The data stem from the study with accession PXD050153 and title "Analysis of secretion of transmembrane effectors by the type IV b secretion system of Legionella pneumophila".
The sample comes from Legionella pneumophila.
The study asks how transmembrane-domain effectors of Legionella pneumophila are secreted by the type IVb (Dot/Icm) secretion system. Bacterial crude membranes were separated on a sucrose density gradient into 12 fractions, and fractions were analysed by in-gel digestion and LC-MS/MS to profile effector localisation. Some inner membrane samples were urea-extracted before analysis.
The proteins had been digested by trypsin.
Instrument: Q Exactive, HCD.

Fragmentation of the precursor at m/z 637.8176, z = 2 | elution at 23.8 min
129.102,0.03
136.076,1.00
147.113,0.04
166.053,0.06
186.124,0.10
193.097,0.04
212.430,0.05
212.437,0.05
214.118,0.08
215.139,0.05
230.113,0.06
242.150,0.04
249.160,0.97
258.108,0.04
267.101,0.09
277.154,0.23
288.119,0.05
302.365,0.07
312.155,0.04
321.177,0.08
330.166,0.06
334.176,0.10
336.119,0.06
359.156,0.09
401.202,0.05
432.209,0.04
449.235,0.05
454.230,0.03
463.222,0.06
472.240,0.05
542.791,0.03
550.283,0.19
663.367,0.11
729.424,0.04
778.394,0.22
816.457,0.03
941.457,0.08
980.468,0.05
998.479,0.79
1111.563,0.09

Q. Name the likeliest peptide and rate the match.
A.
  YLGYDITQSSK	99%

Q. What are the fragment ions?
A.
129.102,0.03 [y(1)-H2O]
136.076,1.00 [imm(Y)]
147.113,0.04 [y(1)]
166.053,0.06 [none]
186.124,0.10 [none]
193.097,0.04 [none]
212.430,0.05 [none]
212.437,0.05 [none]
214.118,0.08 [none]
215.139,0.05 [internal-IT]
230.113,0.06 [internal-TQ]
242.150,0.04 [none]
249.160,0.97 [a(2)]
258.108,0.04 [none]
267.101,0.09 [none]
277.154,0.23 [b(2)]
288.119,0.05 [none]
302.365,0.07 [none]
312.155,0.04 [internal-DIT-H2O]
321.177,0.08 [y(3)]
330.166,0.06 [internal-DIT]
334.176,0.10 [b(3)]
336.119,0.06 [internal-GYD]
359.156,0.09 [none]
401.202,0.05 [none]
432.209,0.04 [y(4)-NH3]
449.235,0.05 [y(4)]
454.230,0.03 [none]
463.222,0.06 [none]
472.240,0.05 [none]
542.791,0.03 [none]
550.283,0.19 [y(5)]
663.367,0.11 [y(6)]
729.424,0.04 [none]
778.394,0.22 [y(7)]
816.457,0.03 [none]
941.457,0.08 [y(8)]
980.468,0.05 [y(9)-H2O]
998.479,0.79 [y(9)]
1111.563,0.09 [y(10)]